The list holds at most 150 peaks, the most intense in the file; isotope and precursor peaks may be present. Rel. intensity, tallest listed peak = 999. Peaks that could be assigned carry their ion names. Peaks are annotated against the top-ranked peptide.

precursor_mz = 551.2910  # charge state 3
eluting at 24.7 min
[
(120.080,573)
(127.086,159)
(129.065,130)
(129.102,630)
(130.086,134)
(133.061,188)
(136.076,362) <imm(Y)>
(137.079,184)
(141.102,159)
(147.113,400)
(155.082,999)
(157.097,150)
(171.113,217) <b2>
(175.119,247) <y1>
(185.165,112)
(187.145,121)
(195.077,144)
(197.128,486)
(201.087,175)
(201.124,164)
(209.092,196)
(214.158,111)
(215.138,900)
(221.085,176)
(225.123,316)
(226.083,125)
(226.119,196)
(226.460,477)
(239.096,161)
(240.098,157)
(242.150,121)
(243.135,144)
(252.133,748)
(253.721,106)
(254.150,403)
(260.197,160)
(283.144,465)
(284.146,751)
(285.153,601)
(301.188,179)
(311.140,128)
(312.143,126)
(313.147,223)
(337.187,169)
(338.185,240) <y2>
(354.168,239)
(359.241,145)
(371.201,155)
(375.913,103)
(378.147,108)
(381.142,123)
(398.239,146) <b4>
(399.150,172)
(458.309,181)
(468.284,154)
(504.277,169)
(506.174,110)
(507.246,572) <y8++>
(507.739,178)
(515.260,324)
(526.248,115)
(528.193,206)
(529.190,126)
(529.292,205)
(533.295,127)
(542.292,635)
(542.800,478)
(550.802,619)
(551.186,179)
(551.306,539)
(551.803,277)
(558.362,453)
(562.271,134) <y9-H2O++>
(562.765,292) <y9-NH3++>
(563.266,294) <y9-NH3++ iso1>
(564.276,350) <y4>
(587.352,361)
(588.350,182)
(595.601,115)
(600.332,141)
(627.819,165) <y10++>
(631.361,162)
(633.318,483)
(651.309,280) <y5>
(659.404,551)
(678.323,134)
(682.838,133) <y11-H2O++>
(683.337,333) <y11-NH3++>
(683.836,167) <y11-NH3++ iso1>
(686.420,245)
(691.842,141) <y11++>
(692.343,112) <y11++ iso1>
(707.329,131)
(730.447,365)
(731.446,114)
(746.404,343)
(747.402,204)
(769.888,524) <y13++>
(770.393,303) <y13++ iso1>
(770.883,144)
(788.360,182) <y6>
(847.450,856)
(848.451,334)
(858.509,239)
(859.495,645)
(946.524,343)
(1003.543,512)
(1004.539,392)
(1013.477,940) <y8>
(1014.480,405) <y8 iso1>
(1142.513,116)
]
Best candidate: IGVQLQPQHSPEYR
Confidence in the match: confident
Precursor mass error: +2.0 ppm | Bonds covered: 10 of 13 | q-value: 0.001

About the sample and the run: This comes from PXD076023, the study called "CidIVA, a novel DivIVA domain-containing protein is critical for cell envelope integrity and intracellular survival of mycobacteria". Conditions of this sample: organism: Mycobacterium smegmatis; material: cell lysate immunoprecipitate; treatment: anti-FLAG pull-down; time: 12 h growth. Cleavage enzyme: trypsin. The instrument in this experiment was orbitrap; ions were fragmented by HCD.